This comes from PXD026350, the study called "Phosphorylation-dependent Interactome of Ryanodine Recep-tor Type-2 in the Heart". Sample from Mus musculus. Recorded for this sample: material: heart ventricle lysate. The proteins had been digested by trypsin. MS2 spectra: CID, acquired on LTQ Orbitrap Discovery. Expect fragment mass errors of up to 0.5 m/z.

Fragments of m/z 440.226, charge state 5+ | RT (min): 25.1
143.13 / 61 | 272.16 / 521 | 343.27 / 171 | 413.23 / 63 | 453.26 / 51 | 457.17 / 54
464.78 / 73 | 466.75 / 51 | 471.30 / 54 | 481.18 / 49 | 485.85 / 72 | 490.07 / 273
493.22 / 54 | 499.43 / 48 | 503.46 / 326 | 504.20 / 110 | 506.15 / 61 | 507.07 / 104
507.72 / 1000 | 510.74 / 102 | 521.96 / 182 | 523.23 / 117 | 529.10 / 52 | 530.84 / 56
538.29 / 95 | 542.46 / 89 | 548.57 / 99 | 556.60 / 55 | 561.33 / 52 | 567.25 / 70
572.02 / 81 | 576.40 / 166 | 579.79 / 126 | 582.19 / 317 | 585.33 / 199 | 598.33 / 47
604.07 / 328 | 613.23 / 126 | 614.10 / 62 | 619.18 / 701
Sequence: [+57.0215]-LANKEESEKERPEEQAPR
Probability correct: 0.55
Ion assignments: 272.16 [y2] | 343.27 [y3] | 471.30 [y4] | 572.02 [y14^3] | 613.23 [b5] | 576.40 [b14^3] | 619.18 [b15^3] | 453.26 [y4-18] | 143.13 [a1] | 585.33 [a5] | 614.10 [b5 13C]